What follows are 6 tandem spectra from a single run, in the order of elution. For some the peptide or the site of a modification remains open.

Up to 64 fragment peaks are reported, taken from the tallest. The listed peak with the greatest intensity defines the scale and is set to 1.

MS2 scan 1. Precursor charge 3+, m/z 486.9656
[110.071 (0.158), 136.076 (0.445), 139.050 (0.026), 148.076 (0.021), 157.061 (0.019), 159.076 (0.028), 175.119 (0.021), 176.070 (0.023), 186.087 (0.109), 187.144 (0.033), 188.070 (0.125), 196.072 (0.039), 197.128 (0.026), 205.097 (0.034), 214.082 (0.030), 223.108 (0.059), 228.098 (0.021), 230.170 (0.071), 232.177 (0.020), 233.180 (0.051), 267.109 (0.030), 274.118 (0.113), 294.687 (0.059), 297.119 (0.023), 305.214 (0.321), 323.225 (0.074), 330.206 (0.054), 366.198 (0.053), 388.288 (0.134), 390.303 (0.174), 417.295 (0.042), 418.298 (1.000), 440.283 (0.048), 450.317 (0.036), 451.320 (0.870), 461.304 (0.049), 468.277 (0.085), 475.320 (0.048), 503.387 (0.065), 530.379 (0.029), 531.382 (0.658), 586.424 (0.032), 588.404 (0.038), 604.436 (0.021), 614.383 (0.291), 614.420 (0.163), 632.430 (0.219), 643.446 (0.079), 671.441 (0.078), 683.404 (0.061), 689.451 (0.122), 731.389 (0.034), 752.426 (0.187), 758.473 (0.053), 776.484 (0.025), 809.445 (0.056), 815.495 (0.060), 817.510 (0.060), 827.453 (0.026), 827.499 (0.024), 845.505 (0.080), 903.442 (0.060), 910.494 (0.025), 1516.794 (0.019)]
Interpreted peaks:
451.320	y1 +K[TMTpro]
614.383	y2 +Y
683.404	y3 +S[Dehydrated]
827.453	y5 +GS
418.298	b1 +[TMTpro]-L
531.382	b2 +L
632.430	b3 +T
689.451	b4 +G
776.484	b5 +S
845.505	b6 +S[Dehydrated]
752.426	y4-18
809.445	y5-18
910.494	y6-18
614.420	b3-18
671.441	b4-18
758.473	b5-18
827.499	b6-18
390.303	a1
503.387	a2
604.436	a3
817.510	a6
139.050	internal SS[Dehydrated]-18
157.061	internal SS[Dehydrated]
159.076	internal TG
196.072	internal GSS[Dehydrated]-18
214.082	internal GSS[Dehydrated]
136.076	Imm-Y
305.214	cleaved tag
Ranked matches:
1. [TMTpro]-LLTGSS[Dehydrated]YK[TMTpro] [90%]
Neutral mass: 1457.875 Da

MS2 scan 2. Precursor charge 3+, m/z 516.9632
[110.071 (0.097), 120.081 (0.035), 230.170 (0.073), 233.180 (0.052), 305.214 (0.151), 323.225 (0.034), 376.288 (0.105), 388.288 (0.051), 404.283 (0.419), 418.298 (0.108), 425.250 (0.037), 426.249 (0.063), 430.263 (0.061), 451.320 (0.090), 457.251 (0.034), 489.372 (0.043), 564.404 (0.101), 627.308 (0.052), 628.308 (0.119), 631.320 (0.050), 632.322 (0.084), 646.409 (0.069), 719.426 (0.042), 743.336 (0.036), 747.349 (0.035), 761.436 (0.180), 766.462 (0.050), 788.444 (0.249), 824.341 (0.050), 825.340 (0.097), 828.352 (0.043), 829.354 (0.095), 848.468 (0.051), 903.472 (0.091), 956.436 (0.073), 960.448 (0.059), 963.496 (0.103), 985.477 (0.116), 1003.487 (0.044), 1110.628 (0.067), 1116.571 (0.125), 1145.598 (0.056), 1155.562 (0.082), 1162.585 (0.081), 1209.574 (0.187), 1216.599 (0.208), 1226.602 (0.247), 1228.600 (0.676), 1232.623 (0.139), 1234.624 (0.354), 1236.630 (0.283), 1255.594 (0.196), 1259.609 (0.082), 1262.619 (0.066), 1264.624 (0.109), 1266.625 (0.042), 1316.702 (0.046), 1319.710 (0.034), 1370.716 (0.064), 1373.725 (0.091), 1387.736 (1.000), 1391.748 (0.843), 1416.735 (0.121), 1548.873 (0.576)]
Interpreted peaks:
451.320	y1 +K[TMTpro]
564.404	y2 +L
788.444	y4 +SD[Cation:Na]
903.472	y5 +D
1145.598	y7 +LE
404.283	b1 +[TMTpro]-V
646.409	b3 +LE
761.436	b4 +D
848.468	b5 +S
985.477	b6 +D[Cation:Na]
376.288	a1
489.372	a2
1548.873	precursor
305.214	cleaved tag
Ranked matches:
1. [TMTpro]-VLEDSDLK[TMTpro] with a sodium ion in place of a proton (+21.982 Da); the site is not settled [90%]
Neutral mass: 1547.868 Da

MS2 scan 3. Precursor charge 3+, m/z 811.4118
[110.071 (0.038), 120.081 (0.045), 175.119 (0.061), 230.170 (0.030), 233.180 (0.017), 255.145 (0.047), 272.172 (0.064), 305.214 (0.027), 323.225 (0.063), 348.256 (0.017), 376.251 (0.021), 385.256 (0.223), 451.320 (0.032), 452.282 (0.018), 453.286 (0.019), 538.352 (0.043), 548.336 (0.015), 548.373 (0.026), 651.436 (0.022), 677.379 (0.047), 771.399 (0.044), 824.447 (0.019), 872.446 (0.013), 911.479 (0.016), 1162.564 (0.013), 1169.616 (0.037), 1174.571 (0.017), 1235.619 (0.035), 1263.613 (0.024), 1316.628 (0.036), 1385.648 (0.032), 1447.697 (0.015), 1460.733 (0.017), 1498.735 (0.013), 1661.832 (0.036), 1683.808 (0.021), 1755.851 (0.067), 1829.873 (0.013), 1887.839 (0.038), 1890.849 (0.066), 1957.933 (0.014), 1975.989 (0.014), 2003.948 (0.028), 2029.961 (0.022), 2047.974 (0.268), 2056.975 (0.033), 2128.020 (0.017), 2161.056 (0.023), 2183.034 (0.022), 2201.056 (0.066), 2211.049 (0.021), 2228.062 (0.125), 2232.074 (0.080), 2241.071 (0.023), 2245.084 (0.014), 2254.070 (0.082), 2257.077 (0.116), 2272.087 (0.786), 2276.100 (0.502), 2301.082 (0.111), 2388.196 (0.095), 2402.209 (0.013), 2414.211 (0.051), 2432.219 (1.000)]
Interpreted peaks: -
Ranked matches: no peptide assigned
Neutral mass: 2431.214 Da

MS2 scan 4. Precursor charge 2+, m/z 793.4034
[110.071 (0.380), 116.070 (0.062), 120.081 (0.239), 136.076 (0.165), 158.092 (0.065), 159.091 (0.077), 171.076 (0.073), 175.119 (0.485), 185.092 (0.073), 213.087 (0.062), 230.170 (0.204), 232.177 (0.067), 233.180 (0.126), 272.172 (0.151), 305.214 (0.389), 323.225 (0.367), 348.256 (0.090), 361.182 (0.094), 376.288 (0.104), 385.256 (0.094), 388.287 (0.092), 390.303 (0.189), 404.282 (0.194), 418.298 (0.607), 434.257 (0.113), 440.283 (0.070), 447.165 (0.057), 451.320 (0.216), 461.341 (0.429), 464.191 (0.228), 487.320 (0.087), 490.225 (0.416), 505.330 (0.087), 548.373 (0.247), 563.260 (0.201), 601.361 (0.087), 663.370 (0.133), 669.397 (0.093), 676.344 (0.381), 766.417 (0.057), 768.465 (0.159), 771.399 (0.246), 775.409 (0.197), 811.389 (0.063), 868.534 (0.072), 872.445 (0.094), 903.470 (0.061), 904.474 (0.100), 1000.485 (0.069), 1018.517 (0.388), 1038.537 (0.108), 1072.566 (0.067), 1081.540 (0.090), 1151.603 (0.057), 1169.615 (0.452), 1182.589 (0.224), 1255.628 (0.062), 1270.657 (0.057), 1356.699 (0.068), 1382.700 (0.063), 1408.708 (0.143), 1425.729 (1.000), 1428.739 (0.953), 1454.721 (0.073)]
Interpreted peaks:
175.119	y1 +R
464.191	y3 +C[Carbamidomethyl]E
563.260	y4 +V
676.344	y5 +L
775.409	y6 +V
903.470	y7 +Q
418.298	b1 +[TMTpro]-I
811.389	b4 +C[Trioxidation]NQ
158.092	y1-17
447.165	y3-17
1000.485	y8-17
390.303	a1
440.283	internal QVLV
305.214	cleaved tag
Ranked matches:
1. [TMTpro]-IC[Trioxidation]NQVLVC[Carbamidomethyl]ER [90%]
Neutral mass: 1584.792 Da

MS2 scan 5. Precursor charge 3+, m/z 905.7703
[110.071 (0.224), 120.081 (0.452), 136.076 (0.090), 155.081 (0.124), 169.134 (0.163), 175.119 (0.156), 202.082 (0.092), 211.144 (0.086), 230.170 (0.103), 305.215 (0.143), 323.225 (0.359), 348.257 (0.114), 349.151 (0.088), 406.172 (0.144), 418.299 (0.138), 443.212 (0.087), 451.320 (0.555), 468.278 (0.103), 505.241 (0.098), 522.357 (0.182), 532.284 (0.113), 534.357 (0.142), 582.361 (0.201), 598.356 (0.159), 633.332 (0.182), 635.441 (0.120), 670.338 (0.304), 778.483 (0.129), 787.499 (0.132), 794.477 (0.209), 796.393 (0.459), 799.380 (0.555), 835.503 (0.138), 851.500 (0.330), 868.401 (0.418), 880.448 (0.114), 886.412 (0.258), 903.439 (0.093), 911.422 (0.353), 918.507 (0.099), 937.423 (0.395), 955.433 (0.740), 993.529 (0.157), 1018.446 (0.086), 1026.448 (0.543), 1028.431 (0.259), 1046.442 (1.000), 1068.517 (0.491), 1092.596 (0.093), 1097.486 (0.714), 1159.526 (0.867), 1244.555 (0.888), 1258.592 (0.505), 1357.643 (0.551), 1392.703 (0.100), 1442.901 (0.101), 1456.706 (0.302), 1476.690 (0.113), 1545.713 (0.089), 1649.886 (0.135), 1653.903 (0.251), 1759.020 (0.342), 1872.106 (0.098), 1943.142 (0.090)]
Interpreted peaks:
175.119	y1 +R
532.284	y5
633.332	y6 +T
796.393	y7 +Y
911.422	y8 +D
1026.448	y9 +D
1097.486	y10 +A
1244.555	y11 +F
1456.706	y13 +VL
468.278	b1 +[TMTpro]-Y
670.338	b3 +SD
799.380	b4 +E
886.412	b5 +S
1046.442	b6 +C[Carbamidomethyl]
1159.526	b7 +L
1258.592	b8 +V
868.401	b5-18
1028.431	b6-18
1018.446	a6
1357.643	precursor^2+
120.081	Imm-F
136.076	Imm-Y
305.215	cleaved tag
Ranked matches:
1. [TMTpro]-YSDESC[Carbamidomethyl]LVVLFADDYTTANAR picked at isotope +1 [99%]
Neutral mass: 2714.289 Da (M+1 peak)

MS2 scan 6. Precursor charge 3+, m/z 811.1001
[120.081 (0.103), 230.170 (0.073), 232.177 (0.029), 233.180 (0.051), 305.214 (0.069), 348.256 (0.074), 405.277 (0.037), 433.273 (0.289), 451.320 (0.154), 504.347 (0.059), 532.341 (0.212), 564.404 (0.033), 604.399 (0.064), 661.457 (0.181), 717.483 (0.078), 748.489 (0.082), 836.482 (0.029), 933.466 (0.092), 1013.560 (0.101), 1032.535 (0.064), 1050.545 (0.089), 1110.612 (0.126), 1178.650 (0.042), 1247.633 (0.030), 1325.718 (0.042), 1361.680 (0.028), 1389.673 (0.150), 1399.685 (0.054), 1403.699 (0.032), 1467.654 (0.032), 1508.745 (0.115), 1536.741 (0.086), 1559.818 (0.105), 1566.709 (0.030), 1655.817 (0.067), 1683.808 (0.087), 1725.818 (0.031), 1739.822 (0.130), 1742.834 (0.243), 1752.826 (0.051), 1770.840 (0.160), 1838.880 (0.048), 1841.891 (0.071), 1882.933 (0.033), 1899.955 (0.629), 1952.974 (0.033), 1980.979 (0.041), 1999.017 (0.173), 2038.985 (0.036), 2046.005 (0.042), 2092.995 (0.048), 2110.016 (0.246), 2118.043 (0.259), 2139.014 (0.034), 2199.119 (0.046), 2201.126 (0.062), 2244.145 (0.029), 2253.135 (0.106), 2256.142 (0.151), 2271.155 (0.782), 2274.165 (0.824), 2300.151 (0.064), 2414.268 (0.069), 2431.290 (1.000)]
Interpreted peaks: -
Ranked matches: no peptide assigned
Neutral mass: 2430.278 Da

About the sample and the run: The sample was taken from Rattus norvegicus. Sample details: material: hippocampus; time: aged (70 weeks old at start); tmt mix: ethanol gavage and water gavage rats; fraction: 20. The proteins underwent trypsin digestion. The experiment used Q Exactive HF as its mass spectrometer.